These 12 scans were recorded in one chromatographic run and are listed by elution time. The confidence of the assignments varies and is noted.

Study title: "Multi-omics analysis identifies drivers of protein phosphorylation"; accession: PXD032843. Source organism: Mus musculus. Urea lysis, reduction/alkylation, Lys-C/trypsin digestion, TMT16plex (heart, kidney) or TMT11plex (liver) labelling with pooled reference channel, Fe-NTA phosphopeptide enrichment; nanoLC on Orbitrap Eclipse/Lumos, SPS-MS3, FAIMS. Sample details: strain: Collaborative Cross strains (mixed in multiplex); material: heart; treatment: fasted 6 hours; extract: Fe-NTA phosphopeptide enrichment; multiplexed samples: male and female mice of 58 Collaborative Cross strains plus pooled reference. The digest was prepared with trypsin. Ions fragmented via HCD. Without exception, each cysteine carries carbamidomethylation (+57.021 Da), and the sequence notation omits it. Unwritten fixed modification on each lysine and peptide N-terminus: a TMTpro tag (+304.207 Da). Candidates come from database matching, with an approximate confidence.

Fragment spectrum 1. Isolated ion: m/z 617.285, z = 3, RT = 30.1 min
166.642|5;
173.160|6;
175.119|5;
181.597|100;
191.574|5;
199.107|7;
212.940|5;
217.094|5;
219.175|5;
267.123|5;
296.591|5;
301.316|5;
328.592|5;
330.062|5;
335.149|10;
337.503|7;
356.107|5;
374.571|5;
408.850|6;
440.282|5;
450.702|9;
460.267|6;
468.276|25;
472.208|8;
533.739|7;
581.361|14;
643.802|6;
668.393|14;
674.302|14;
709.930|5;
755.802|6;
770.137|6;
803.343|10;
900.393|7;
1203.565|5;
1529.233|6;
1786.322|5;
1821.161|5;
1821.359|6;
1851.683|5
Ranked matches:
#1 YLSTT[+79.9663]PETTHCR [favoured, 80%]
#2 YLST[+79.9663]TPETTHCR [outside chance, 15%]
The fragments leave the site open.
Ion assignments (top candidate):
* 175.12 = y1
* 335.15 = y2
* 440.28 = a1
* 450.70 = y7++
* 468.28 = b1
* 472.21 = y3
* 581.36 = b2
* 668.39 = b3
* 674.30 = y5
* 803.34 = y6
* 900.39 = y7

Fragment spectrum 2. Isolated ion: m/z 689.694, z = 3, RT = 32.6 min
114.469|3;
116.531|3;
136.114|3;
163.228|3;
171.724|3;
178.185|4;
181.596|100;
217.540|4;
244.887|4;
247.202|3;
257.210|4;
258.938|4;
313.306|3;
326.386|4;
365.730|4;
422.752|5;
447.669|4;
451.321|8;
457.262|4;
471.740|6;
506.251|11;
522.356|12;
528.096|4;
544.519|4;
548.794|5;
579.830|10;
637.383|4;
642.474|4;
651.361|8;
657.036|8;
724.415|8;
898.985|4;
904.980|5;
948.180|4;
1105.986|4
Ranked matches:
#1 RSS[+79.9663]LNSINSSDAK [uncertain, 50%]
#2 RS[+79.9663]SLNSINSSDAK [uncertain, 50%]
The fragments leave the site open.
Ion assignments (top candidate):
* 365.73 = b4-H3PO4++
* 422.75 = b5-H3PO4++
* 451.32 = y1
* 471.74 = b5++
* 506.25 = b6-H2O++
* 522.36 = y2
* 579.83 = b8-H3PO4++
* 637.38 = y3
* 657.04 = p-H3PO4+++
* 724.42 = y4

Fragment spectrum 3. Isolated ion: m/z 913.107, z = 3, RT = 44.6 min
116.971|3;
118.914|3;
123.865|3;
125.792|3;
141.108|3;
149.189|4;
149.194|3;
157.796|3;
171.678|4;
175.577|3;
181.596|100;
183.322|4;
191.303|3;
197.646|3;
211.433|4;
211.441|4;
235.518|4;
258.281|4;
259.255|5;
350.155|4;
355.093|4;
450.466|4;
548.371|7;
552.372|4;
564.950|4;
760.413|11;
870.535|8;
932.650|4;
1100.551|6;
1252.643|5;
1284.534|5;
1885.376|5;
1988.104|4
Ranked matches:
#1 ETPQPEGGPPS[+79.9663]PAGT[+79.9663]PPQPK [uncertain, 60%]
Ion assignments:
* 548.37 = y2
* 760.41 = b4
* 870.54 = y5
* 1100.55 = b8

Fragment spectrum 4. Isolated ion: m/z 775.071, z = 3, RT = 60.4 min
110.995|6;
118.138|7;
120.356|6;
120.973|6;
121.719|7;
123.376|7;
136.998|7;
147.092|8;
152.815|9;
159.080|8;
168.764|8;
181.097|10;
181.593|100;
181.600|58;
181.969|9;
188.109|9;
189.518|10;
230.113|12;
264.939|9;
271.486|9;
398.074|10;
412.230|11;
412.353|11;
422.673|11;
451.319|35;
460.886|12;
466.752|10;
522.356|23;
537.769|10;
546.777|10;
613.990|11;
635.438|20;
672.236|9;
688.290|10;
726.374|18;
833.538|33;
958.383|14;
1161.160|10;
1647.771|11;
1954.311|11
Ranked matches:
#1 SES[+79.9663]NSSITATQPTLAK [uncertain, 55%]
#2 S[+79.9663]ESNSSITATQPTLAK [outside chance, 25%]
#3 SESNS[+79.9663]SITATQPTLAK [outside chance, 5%]
The fragments leave the site open.
Ion assignments (top candidate):
* 451.32 = y1
* 522.36 = y2
* 635.44 = y3
* 688.29 = b3
* 833.54 = y5
* 958.38 = b6-H2O

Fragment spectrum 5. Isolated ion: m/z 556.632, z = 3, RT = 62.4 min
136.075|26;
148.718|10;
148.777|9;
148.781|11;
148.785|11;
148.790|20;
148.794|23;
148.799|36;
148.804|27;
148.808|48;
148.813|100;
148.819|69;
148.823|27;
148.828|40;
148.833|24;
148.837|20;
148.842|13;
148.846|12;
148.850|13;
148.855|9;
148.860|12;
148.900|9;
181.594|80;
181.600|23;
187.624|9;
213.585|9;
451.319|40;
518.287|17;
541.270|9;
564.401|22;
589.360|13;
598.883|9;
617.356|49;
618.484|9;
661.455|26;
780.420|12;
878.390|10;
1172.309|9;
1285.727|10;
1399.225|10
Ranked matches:
#1 SGS[+79.9663]VYEPLK [favoured, 80%]
#2 S[+79.9663]GSVYEPLK [outside chance, 15%]
The fragments leave the site open.
Ion assignments (top candidate):
* 136.08 = immonium Y
* 451.32 = y1
* 518.29 = b3-H3PO4
* 564.40 = y2
* 617.36 = b4-H3PO4
* 661.46 = y3
* 780.42 = b5-H3PO4
* 878.39 = b5

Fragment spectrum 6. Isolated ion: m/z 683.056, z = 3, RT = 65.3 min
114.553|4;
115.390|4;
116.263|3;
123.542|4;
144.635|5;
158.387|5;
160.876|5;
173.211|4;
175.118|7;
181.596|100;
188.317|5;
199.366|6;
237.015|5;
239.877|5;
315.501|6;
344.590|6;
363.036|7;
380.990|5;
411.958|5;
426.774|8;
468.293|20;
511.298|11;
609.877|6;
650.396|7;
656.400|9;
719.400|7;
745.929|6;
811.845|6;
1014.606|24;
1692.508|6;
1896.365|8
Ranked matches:
#1 KDT[+79.9663]PPPLVPPAAR [probable, 90%]
Ion assignments:
* 175.12 = y1
* 426.77 = b2++
* 468.29 = b3-H3PO4++
* 511.30 = y5
* 650.40 = p-H3PO4+++
* 719.40 = b7++
* 1014.61 = y10

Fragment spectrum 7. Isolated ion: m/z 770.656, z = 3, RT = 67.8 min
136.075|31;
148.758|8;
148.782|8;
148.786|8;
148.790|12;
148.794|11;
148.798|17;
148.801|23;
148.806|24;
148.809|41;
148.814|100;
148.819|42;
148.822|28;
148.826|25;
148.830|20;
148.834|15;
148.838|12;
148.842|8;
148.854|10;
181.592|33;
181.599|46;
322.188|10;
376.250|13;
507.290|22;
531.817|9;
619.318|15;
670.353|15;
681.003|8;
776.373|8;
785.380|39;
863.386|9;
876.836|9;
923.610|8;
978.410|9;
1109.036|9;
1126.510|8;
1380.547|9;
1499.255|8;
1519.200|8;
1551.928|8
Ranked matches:
#1 AMYDYSAQDEDEVS[+79.9663]FR [secure, 98%]
Ion assignments:
* 136.08 = immonium Y
* 322.19 = y2
* 376.25 = b1
* 507.29 = b2
* 619.32 = y5-H3PO4
* 670.35 = b3
* 785.38 = b4
* 863.39 = y7-H3PO4
* 978.41 = y8-H3PO4

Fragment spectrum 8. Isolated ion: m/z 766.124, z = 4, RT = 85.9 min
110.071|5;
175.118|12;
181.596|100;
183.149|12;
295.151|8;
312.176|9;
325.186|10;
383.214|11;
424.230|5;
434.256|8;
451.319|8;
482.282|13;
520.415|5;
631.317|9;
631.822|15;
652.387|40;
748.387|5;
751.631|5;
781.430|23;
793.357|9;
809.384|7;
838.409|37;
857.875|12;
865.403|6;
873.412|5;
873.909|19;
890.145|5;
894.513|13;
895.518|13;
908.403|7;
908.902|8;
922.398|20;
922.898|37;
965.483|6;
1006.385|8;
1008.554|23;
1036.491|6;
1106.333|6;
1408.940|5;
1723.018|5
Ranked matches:
#1 ETTSDPSRT[+79.9663]PEEEPLNLEGLVAHR [favoured, 65%]
#2 ETTSDPS[+79.9663]RTPEEEPLNLEGLVAHR [outside chance, 30%]
The fragments leave the site open.
Ion assignments (top candidate):
* 110.07 = immonium H
* 175.12 = y1
* 295.15 = y2-NH3
* 312.18 = y2
* 325.19 = int. PLN
* 383.21 = y3
* 434.26 = b1
* 482.28 = y4
* 631.32 = b9-H3PO4++
* 652.39 = y6
* 781.43 = y7
* 793.36 = b11++
* 809.38 = y21+++
* 838.41 = b5
* 857.88 = b12++
* 873.41 = b13-H3PO4++
* 894.51 = y8
* 895.52 = y8 isotope
* 922.40 = b13++
* 922.90 = b13++ isotope
* 1008.55 = y9

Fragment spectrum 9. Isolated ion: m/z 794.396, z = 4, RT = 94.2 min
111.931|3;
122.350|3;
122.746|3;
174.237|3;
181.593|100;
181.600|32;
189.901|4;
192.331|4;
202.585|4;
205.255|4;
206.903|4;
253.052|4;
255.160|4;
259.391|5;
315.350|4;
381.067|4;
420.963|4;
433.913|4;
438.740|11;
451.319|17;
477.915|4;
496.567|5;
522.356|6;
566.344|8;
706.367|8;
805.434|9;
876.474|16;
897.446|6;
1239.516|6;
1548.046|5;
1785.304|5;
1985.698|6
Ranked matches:
#1 TQDGVALEIQPLNS[+79.9663]QEGLDSEDK [probable, 85%]
Ion assignments:
* 451.32 = y1
* 566.34 = y2
* 706.37 = b4
* 805.43 = b5
* 876.47 = b6
* 897.45 = y5

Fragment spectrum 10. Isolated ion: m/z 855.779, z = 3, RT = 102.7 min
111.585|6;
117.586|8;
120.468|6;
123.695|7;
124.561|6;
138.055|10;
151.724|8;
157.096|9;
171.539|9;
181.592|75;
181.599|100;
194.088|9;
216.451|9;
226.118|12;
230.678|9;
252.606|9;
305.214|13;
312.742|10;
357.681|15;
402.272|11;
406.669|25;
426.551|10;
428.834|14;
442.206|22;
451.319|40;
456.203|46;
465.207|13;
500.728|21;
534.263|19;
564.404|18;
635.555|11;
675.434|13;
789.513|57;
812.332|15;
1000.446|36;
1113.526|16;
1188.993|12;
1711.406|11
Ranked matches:
#1 CS[+79.9663]PTVALVEFSSNPQLK [probable, 90%]
Ion assignments:
* 305.21 = cleaved tag
* 451.32 = y1
* 534.26 = b2-H3PO4
* 564.40 = y2
* 675.43 = y3-NH3
* 789.51 = y4
* 812.33 = b4-H2O
* 1000.45 = b6
* 1113.53 = b7

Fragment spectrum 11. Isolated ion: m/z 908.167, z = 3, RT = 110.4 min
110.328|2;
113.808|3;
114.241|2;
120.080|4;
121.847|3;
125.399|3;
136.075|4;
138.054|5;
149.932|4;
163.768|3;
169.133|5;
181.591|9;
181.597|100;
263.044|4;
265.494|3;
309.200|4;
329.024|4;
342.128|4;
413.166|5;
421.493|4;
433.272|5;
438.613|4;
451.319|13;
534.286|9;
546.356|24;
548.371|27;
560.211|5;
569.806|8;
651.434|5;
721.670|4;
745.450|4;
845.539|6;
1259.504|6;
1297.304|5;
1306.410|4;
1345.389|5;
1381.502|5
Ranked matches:
#1 QIPT[+79.9663]PEDAVTILAGSPLSPK [probable, 85%]
Ion assignments:
* 309.20 = y3-H2O++
* 342.13 = int. PED
* 413.17 = int. PEDA
* 433.27 = b1
* 451.32 = y1
* 546.36 = b2
* 548.37 = y2
* 845.54 = y5

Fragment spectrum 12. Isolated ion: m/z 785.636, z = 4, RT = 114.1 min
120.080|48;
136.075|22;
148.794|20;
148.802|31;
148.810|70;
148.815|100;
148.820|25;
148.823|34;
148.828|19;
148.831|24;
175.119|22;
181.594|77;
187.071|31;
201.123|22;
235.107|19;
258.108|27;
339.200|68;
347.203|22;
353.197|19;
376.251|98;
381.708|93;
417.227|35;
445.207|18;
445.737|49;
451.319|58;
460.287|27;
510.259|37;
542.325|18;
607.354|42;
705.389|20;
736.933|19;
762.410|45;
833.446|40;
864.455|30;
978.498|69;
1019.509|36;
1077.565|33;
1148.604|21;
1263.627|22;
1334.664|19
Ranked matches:
#1 APS[+79.9663]YGAGELLDFSLADAVNQEFLATR [secure, 99%]
Ion assignments:
* 120.08 = immonium F
* 136.08 = immonium Y
* 175.12 = y1
* 187.07 = int. GE
* 201.12 = int. SL
* 235.11 = int. FS
* 258.11 = int. QE
* 347.20 = y3
* 376.25 = b1
* 460.29 = y4
* 542.33 = b3-H3PO4
* 607.35 = y5
* 705.39 = b4-H3PO4
* 762.41 = b5-H3PO4
* 833.45 = b6-H3PO4
* 864.46 = y7
* 978.50 = y8
* 1019.51 = b8-H3PO4
* 1077.57 = y9
* 1148.60 = y10
* 1263.63 = y11
* 1334.66 = y12